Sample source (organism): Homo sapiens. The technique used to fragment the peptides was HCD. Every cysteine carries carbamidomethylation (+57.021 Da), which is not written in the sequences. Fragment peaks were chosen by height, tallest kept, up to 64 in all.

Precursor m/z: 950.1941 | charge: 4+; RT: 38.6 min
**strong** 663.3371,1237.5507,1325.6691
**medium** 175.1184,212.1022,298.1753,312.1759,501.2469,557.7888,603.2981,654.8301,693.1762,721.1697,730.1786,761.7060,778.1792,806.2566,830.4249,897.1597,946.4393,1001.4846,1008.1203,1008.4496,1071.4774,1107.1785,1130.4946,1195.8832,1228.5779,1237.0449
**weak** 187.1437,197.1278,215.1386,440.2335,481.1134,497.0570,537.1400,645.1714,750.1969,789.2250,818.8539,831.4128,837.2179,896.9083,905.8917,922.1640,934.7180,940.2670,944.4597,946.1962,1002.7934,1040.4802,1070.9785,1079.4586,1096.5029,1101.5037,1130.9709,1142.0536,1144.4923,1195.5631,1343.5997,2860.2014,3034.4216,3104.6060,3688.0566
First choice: LTTYGQLSNGDHHFM[+15.9949]HDAVFGQPGGLGNNIYQHR
ID confidence: 0.90
PTMs: oxidation on M15; Molecular formula: C166H241N51O51S; Calculated monoisotopic mass: 3796.7553 Da; Precursor mass error: -2.1 ppm; Matched intensity: 55%; Bond coverage: 13 of 33; Source protein: YTH domain-containing family protein 1 (YTHDF1, Q9BYJ9); Residues: 86-119; Measured neutral mass: 3796.747 Da; Order not shown by the fragments: L1-T2, T3-Y4, G5-V19, G21-Q22, P23-G25, N29-I30
Explained peaks: y1 (175.1184); y2 (312.1759); y3 (440.2335); y4 (603.2981); y6 (830.4249); y7 (944.4597); y8 (1001.4846); y8(2+) (501.2469); y9(2+) (557.7888); y12 (1325.6691); y12(2+) (663.3371); y30(3+) (1107.1785); b2 (215.1386); b19(2+) (1070.9785); b20(2+) (1144.4923); b22(2+) (1237.0449); y12-17(2+) (654.8301); b2-18 (197.1278); b3-18 (298.1753); a2 (187.1437); PGG internal (212.1022); b19(2+) isotope (1071.4774); b22(2+) isotope (1237.5507)